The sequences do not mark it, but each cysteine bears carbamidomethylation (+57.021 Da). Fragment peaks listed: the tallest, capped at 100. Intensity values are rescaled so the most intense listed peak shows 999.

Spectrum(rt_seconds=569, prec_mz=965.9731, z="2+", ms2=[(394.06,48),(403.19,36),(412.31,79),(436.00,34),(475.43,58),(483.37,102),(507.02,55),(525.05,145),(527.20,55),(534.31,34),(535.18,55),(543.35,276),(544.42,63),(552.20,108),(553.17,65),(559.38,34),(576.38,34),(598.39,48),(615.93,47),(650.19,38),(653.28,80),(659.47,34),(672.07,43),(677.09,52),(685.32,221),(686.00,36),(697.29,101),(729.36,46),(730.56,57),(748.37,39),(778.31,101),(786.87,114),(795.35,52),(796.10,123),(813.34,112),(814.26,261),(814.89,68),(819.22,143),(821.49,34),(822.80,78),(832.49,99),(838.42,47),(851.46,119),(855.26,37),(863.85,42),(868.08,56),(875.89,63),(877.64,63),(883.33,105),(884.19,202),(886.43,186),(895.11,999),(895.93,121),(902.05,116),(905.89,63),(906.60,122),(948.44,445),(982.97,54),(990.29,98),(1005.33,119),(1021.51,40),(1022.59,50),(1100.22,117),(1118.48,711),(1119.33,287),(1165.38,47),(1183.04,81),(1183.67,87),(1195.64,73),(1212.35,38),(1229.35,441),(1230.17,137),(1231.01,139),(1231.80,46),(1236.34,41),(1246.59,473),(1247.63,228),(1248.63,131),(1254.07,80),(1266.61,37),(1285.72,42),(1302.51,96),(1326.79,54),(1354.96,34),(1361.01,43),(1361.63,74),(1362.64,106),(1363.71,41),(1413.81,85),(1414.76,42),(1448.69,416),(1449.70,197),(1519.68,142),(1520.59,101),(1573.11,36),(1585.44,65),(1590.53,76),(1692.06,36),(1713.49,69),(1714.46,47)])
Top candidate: AAPTAASDQPDSAATTEKAK
Reliability: 99%
PTMs: none
Mass error: +1.9 ppm
Explained intensity: 42%
Bonds covered: 11 of 19
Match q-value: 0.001
Protein: Partner of Y14 and mago (PYM1, Q9BRP8)
Protein positions: 133-152
Order not fixed by the main ion series: P3-T4, S12-A13, A14-T15, T16-K20
What each peak is:
y18 2+: 895.11
y11: 1118.48
y12: 1246.59
y14: 1448.69
y11 iso1: 1119.33
y12 iso1: 1247.63
b8: 685.32
y14 iso1: 1449.70
y15: 1519.68
y16 2+: 796.10
y9: 906.60
y16-H2O 2+: 786.87
b9: 813.34
b7-H2O: 552.20
b6: 483.37
y15 iso1: 1520.59
b5: 412.31
y13: 1361.63
b9-H2O: 795.35
y10: 1021.51
y7: 748.37
y5: 576.38

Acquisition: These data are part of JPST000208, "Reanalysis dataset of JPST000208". The sample was obtained from Homo sapiens. Conditions of this sample: material: cultured cells; health: colorectal cancer; mixed cell lines: SW480 (non-metastatic) and SW620 (metastatic). Cleavage enzyme: trypsin. Recorded on LTQ Orbitrap Velos. MS2 resolution: low (0.5 m/z tolerance).